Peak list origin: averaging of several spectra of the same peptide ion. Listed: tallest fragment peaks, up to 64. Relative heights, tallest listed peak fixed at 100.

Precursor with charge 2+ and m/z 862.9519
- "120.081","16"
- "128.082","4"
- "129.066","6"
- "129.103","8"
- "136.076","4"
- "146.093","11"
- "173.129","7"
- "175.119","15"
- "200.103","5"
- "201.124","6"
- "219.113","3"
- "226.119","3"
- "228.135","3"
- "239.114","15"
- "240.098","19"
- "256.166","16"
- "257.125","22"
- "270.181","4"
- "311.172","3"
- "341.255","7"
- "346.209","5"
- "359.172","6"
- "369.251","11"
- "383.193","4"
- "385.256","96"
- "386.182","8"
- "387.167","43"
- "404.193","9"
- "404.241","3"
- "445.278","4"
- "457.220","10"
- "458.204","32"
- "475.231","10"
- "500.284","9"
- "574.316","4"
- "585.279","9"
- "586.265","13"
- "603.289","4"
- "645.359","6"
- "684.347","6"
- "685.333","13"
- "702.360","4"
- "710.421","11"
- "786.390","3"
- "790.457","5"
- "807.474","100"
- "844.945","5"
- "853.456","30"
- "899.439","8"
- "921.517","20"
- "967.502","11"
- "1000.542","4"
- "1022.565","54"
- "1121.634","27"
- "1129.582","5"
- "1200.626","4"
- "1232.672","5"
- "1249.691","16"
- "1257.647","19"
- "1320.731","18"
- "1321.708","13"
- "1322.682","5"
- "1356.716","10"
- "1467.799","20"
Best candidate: QQFAQVTN(+0.98)PPIDPLR
Match confidence: 99%
Explained intensity: 58%
Bonds covered: 10 of 14
Species: Escherichia coli
Peak labels: 120.081 immonium F, 173.129 internal-VT-CO, 175.119 y1, 200.103 internal-AQ, 201.124 internal-VT, 219.113 internal-FA, 228.135 internal-QV, 239.114 b2-H2O, 240.098 b2-NH3, 257.125 b2, 385.256 y3, 386.182 b3-H2O, 387.167 b3-NH3, 404.193 b3, 404.241 y7++, 457.220 b4-H2O, 458.204 b4-NH3, 475.231 b4, 500.284 y4, 585.279 b5-H2O, 586.265 b5-NH3, 603.289 b5, 684.347 b6-H2O, 685.333 b6-NH3, 702.360 b6, 710.421 y6, 807.474 y7, 1232.672 y11-H2O, 1321.708 y12

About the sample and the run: Sample organism: Escherichia coli. Peptide fragmentation: HCD.